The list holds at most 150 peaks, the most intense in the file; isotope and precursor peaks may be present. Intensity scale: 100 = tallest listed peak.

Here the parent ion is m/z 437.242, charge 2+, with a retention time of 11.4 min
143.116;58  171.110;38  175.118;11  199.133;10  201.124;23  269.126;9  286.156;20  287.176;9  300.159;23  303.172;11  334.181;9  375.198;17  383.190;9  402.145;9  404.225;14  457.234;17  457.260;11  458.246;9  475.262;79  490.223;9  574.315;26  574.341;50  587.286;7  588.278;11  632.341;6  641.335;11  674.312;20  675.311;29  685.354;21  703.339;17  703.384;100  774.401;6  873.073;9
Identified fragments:
y1 +R 175.118
y2 +Q 303.172
y3 +T 404.225
y4 +A 475.262
y5 +V 574.341
y6 +E 703.384
b2 +AV 171.110
b3 +E 300.159
y2-NH3 286.156
y4-H2O 457.260
y6-H2O 685.354
a2 143.116
Rank 1: AVEVATQR 0.99
Molecular formula: C36H64N12O13
Calculated monoisotopic mass: 872.4716 Da
Cleavages seen: 6 of 7
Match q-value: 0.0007

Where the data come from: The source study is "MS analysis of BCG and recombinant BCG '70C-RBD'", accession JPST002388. The peptides come from proteins digested with trypsin. Acquisition was done on TripleTOF 5600.